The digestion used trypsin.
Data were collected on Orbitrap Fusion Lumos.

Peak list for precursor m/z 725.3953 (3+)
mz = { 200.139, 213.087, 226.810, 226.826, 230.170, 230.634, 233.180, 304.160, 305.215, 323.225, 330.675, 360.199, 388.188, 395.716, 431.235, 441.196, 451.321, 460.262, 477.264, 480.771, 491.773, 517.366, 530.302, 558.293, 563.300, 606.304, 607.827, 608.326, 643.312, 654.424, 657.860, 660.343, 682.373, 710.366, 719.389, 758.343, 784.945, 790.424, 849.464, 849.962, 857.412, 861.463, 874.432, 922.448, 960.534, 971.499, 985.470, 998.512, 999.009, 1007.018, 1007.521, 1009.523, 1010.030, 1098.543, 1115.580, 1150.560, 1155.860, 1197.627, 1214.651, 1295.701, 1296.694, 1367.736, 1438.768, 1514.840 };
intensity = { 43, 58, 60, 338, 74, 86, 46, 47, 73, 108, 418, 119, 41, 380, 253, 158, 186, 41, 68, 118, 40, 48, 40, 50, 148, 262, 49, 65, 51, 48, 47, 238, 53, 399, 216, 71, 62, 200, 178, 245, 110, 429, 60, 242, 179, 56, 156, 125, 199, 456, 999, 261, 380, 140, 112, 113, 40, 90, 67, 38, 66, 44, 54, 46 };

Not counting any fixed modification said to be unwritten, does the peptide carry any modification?
Yes, namely a TMTpro tag on the N-terminus.

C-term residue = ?
Residue: arginine (R).

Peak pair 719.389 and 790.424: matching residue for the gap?
A difference of 71.035 is observed; it matches alanine (A), residue mass 71.037.

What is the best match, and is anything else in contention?
- (tmtpro)-GDEIAAVVLQVDAERER - 0.99

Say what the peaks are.
230.634 [y3++]; 304.160 [y2]; 305.215 [whole tag]; 330.675 [y5++]; 388.188 [y6++]; 460.262 [y3]; 477.264 [b2]; 558.293 [y9++]; 606.304 [b3]; 607.827 [y10++]; 608.326 [y10++ isotope]; 643.312 [y5-NH3]; 660.343 [y5]; 719.389 [b4]; 758.343 [y6-NH3]; 784.945 [y14++]; 790.424 [b5]; 849.464 [y15++]; 849.962 [y15++ isotope]; 857.412 [y7-NH3]; 861.463 [b6]; 874.432 [y7]; 960.534 [b7]; 985.470 [y8-NH3]; 1098.543 [y9-NH3]; 1115.580 [y9]; 1197.627 [y10-NH3]; 1214.651 [y10]; 1295.701 [y11-H2O]; 1296.694 [y11-NH3]; 1367.736 [y12-NH3]; 1438.768 [y13-NH3]; 1514.840 [b12]

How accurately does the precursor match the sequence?
The deviation from the calculated m/z of 725.3961 is -1.0 ppm.